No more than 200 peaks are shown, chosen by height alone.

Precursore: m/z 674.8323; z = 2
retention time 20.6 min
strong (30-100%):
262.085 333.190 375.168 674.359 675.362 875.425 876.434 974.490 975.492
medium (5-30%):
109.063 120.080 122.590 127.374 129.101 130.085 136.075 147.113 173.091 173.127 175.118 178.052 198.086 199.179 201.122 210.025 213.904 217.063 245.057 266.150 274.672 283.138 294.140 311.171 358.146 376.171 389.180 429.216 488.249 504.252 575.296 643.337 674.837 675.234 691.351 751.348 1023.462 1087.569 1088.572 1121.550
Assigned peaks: 147.113: y1, 333.190: y2, 875.425: y7, 974.490: y8, 1087.569: y9, 262.085: b2, 375.168: b3, 129.101: y1-H2O, 130.085: y1-NH3, 198.086: b2-CH4SO, 245.057: b2-NH3, 311.171: b3-CH4SO, 358.146: b3-NH3, 376.171: b3 iso1, 876.434: y7 iso1, 975.492: y8 iso1, 1088.572: y9 iso1
Best candidate: M[Oxidation]NLVGQDEIWK, confident
Modifications: oxidation on M1
Calculated mass: 1347.6493 Da
Source protein: Ciliary microtubule inner protein 1 (CIMIP1, Q9H1P6)
Precursor neutral mass: 1347.650 Da

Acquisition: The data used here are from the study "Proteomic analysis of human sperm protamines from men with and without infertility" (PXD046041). The sample derives from Homo sapiens. Sample conditions: material: sperm; extract: acid-extracted protamines, gel bands of protamine 1 and 2. Digestion was done with trypsin. Run on Orbitrap Fusion Lumos.